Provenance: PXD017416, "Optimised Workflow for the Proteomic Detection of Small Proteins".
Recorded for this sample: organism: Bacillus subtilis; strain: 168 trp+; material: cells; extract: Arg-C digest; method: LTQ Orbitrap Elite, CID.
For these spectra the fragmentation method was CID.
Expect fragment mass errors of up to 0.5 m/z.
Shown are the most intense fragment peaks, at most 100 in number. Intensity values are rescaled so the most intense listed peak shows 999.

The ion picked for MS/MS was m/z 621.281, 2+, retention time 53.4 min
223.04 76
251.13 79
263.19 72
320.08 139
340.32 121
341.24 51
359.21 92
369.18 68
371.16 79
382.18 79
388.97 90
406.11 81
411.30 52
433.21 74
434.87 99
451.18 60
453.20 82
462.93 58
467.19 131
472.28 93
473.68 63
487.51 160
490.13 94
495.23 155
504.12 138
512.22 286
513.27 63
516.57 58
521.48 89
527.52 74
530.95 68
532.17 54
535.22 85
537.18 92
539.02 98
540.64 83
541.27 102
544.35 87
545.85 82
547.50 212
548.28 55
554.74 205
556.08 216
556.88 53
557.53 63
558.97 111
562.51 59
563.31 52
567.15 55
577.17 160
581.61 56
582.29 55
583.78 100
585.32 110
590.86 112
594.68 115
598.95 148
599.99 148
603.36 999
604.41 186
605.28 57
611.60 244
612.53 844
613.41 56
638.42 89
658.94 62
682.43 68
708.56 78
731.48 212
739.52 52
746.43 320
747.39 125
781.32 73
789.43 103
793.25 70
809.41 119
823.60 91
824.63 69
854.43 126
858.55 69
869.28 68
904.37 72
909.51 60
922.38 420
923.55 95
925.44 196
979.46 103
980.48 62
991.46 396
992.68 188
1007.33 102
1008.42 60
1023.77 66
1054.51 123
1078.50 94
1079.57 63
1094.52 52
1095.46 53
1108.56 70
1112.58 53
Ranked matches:
* YSSDEKVLGED (prob. 99%)
Formula: C52H80N12O23
Theoretical neutral mass: 1240.5459 Da
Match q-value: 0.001
Neutral mass: 1240.547 Da
Specificity: one end was not made by the enzyme
Order not fixed by the main ion series: S3-D4, K6-V7
Matched peaks: precursor-H2O^2 612.53, b8 922.38, y9 991.46, y3 or b3-H2O 320.08, b7 809.41, b9 979.46, y7 789.43, b8 isotope 923.55, y10 1078.50, b4 453.20, b2 251.13, a2 223.04, y4 433.21, y2 263.19, b10 1108.56, y10 isotope 1079.57, b9 isotope 980.48, b5 582.29